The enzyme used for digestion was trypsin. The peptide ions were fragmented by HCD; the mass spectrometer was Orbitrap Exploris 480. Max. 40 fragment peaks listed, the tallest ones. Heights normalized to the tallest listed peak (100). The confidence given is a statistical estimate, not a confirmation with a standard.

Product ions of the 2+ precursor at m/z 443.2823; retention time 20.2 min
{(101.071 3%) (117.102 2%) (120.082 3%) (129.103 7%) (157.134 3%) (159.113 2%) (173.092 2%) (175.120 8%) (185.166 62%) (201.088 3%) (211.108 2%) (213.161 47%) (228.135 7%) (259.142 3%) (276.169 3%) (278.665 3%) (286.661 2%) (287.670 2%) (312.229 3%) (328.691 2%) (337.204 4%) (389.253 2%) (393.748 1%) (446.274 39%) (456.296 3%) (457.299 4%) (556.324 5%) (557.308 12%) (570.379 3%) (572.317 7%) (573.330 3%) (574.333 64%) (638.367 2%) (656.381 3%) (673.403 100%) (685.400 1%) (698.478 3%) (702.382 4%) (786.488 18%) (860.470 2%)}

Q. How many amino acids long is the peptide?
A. The peptide is 8 residues long.

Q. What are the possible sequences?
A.
  VLVQGLTR, 99%

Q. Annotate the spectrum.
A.
101.071: imm Q
175.120: y1
185.166: a2
213.161: b2
228.135: internal-VQ
259.142: y2-NH3
276.169: y2
278.665: y5-H2O 2+
287.670: y5 2+
312.229: b3
328.691: y6-NH3 2+
337.204: y6 2+
389.253: y3
393.748: y7 2+
446.274: y4
556.324: y5-H2O
557.308: y5-NH3
574.333: y5
656.381: y6-NH3
673.403: y6
786.488: y7

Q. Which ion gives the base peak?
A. The ion at m/z 673.403 is y6, corresponding to the last 6 residues (VQGLTR), charge 1+.

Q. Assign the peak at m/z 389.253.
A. The annotation at m/z 389.253 is y3, which stands for the last 3 residues (LTR), charge 1+.

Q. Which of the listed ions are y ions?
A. y1, y2, y3, y4, y5, y6 and y7.

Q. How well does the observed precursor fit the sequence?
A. That is an error of +6.4 ppm, since the calculated m/z is 443.2795.